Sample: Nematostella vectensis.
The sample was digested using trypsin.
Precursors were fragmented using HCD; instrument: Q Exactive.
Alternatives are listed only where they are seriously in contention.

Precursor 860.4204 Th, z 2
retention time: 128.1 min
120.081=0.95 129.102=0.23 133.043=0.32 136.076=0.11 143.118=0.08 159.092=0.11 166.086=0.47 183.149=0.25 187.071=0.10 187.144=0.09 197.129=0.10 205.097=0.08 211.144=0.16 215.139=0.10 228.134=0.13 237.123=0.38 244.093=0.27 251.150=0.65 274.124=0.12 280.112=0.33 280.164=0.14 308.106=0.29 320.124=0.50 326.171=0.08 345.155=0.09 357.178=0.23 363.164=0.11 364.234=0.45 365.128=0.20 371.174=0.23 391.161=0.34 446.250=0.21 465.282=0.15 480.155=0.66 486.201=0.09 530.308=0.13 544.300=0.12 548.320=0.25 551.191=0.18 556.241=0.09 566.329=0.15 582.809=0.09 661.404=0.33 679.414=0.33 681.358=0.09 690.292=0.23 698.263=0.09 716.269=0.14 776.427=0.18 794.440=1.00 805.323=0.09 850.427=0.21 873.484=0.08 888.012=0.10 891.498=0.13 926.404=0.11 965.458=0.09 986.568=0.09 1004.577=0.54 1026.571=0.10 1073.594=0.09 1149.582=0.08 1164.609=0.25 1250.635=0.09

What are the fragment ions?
{"166.09": "y1", "237.12": "y2", "556.24": "y5", "716.27": "y6", "926.40": "y8", "251.15": "b2", "364.23": "b3", "465.28": "b4", "566.33": "b5", "679.41": "b6", "794.44": "b7", "891.50": "b8", "446.25": "b8²⁺", "1004.58": "b9", "1164.61": "b10", "582.81": "b10²⁺", "391.16": "y4-H2O", "698.26": "y6-H2O", "548.32": "b5-H2O", "661.40": "b6-H2O", "776.43": "b7-H2O", "873.48": "b8-H2O", "986.57": "b9-H2O", "183.15": "PI-CO internal", "187.07": "DA internal", "187.14": "LT-CO internal", "197.13": "LT-H2O internal", "205.10": "FG internal", "211.14": "PI internal", "215.14": "LT internal", "244.09": "GDA internal", "274.12": "IC[+57.0215] internal", "280.11": "C[+57.0215]F-CO internal", "308.11": "C[+57.0215]F internal", "320.12": "FGD internal", "326.17": "IDP internal", "365.13": "C[+57.0215]FG internal", "371.17": "PIC[+57.0215] internal", "480.16": "C[+57.0215]FGD internal", "486.20": "DPIC[+57.0215] internal", "690.29": "PIC[+57.0215]FGD internal", "120.08": "Imm-F", "133.04": "Imm-C(cam)"}

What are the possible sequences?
{"LHLTTIDPIC[+57.0215]FGDAF": 0.99}